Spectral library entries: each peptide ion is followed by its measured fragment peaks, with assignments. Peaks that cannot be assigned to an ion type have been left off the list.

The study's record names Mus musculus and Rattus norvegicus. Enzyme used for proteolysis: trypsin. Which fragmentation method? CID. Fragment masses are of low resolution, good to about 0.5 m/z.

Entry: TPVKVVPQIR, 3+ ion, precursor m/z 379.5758
* 171.05=6% = a2
* 175.02=6% = y1
* 199.06=13% = b2
* 257.10=79% = y4^2
* 288.17=13% = y2
* 312.66=34% = b6^2
* 345.90=100% = y9^3
* 416.27=25% = y3
* 420.24=7% = y7^2
* 425.23=5% = b8^2
* 469.76=46% = y8^2
* 496.26=5% = y4-NH3
* 513.28=94% = y4
* 518.34=53% = y9^2
* 525.23=9% = b5
* 624.35=24% = b6
* 711.51=5% = y6
Assignment confidence: 99%

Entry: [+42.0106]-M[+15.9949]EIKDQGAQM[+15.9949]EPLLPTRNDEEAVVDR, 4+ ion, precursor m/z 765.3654
* 432.22=4% = b3
* 466.17=4% = b8^2
* 559.36=4% = y5
* 575.41=19% = y15^3
* 603.92=19% = b10^2
* 667.54=9% = y17^3
* 700.97=43% = y12^2
* 710.12=13% = y18^3 or b18^3
* 803.40=6% = b6
* 814.12=6% = y14^2
* 862.62=100% = y15^2
* 927.15=23% = y16^2
* 957.45=32% = y25^3
* 1000.66=19% = y17^2
* 1041.33=42% = b9-H2O
* 1059.50=5% = b9
Assignment confidence: 99%

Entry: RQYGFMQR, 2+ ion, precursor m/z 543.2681
* 175.11=48% = y1
* 257.18=38% = a2
* 268.18=23% = b2-NH3
* 286.16=17% = y2-NH3
* 505.36=48% = b4
* 624.29=29% = a5
* 635.28=41% = b5-NH3
* 638.38=41% = y5
* 652.32=100% = b5
* 653.43=18% = b5+i
* 755.34=29% = a6
* 766.36=34% = b6-NH3
* 783.43=79% = b6
* 801.35=91% = y6
* 883.44=40% = a7
* 894.41=24% = b7-NH3
* 911.43=67% = b7
* 912.39=48% = b7+i
* 929.41=92% = y7
Assignment confidence: 99%